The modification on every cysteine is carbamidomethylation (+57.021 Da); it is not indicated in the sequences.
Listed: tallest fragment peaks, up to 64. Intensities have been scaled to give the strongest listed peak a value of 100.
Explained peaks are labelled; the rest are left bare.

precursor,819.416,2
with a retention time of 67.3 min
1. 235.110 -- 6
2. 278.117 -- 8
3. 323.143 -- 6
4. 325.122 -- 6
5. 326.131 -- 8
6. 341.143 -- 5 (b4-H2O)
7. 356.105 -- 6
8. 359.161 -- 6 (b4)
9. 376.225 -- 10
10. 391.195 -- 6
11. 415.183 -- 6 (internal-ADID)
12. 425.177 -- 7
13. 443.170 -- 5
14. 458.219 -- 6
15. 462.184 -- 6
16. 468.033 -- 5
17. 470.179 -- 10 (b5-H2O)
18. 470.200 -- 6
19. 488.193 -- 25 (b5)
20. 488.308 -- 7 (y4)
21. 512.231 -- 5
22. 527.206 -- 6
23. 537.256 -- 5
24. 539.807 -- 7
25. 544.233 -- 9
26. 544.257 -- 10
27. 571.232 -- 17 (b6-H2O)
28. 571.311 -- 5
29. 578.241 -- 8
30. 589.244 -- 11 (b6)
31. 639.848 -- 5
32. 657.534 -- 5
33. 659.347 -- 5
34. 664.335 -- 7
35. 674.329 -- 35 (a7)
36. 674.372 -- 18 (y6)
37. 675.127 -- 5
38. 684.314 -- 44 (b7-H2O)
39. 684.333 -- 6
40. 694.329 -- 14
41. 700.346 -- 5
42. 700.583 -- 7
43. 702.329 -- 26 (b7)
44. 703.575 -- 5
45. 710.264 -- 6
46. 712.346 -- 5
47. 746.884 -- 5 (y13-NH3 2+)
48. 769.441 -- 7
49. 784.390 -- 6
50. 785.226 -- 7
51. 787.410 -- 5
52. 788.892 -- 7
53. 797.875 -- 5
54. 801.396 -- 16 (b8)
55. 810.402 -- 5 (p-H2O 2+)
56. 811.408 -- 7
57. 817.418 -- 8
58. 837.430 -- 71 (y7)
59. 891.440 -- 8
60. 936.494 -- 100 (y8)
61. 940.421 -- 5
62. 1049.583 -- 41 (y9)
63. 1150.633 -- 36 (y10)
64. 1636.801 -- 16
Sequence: AGTEETIVYADIDLK
Probability correct: 99%
Mods: none
Theoretical neutral mass: 1636.8196 Da
Observed mass: 1636.817 Da
Stretches of unproven order: A1-E4, A10-D11, I12-K15

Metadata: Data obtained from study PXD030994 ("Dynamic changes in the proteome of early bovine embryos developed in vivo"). This one is from Bos taurus. Embryo pools lysed, reduced, alkylated and Trypsin/LysC digested with PreOmics iST kit; one embryo-equivalent (~300 ng) on Aurora C18 nanoLC column, 120 min gradient, timsTOF Pro DDA-PASEF; spectral counting quantification. The sample: strain: Holstein (donor dams); material: pooled embryos; setting: developed in vivo; time: 8-12 cell stage. The protease here was trypsin. Mass spectrometer: timsTOF Pro.